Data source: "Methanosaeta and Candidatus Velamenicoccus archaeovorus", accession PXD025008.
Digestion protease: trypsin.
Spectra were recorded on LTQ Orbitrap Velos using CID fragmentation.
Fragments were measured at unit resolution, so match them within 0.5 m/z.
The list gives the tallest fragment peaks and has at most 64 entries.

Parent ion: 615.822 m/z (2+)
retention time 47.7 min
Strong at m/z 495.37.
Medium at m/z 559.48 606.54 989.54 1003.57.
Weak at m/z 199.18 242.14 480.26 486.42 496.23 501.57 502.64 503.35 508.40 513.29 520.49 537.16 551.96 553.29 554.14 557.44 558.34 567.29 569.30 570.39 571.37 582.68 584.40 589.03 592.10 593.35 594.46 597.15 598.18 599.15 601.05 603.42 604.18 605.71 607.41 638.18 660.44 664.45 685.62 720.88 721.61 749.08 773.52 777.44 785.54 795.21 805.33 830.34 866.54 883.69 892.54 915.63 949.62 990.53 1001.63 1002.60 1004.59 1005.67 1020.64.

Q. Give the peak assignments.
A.
480.26  y4
495.37  y9 2+
551.96  y10 2+
567.29  b6
593.35  y5
594.46  y5 isotope
606.54  precursor-H2O 2+
664.45  y6
777.44  y7
866.54  b9
892.54  y8
989.54  y9
990.53  y9 isotope

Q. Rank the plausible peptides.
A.
  AGIPDLALDM[+15.9949]AK	99%

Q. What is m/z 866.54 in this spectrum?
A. The identity of the m/z 866.54 peak is b9: the first 9 residues (AGIPDLALD), charge 1+.

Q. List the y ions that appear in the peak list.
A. y4, y5, y6, y7, y8, y9 and y10.

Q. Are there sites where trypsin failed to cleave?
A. There are none.